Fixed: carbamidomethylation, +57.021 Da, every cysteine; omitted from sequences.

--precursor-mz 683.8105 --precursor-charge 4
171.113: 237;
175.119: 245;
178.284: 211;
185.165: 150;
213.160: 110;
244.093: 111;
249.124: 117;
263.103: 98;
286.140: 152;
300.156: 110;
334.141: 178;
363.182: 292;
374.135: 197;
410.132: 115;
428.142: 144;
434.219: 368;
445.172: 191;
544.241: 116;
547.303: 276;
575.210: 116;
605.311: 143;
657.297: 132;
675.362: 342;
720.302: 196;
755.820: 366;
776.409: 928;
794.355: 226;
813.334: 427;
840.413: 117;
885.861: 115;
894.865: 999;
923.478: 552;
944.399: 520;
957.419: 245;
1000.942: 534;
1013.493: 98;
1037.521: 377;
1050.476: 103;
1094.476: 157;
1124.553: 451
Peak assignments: y14^2 = 894.865, y16^2 = 1000.942, y15^2 = 944.399, y13^2 = 813.334, y12^2 = 755.820, y7 = 957.419, y1 = 175.119, b2 = 171.113, y6 = 794.355, y11^2 = 720.302, int FDA = 334.141, y8 = 1094.476, int DAV = 286.140, int VL-CO = 185.165, y5 = 657.297, b5-H2O = 544.241, y14-H2O^2 = 885.861, b3 = 300.156, int VL = 213.160, y17^2 = 1050.476, int FD = 263.103
Best hit: GIEFDAVLVYDASEEHYHTEHDR
Reliability: 99%
Close rivals: nothing close
Monoisotopic mass: 2731.2150 Da
Intensity explained: 51%
Bonds covered: 14 of 22
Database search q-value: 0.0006
Precursor neutral mass: 2731.213 Da

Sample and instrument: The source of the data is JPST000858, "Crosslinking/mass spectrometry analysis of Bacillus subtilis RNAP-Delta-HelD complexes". Conditions of this sample: organism: Bacillus subtilis; material: purified RNA polymerase complex; genotype: RNAP from helD and rpoE (delta) deletion strain; treatment: delta and HelD added; extract: unfractionated digest (10%). Proteins were subjected to digestion with trypsin. What were the spectra measured on? Orbitrap Fusion Lumos.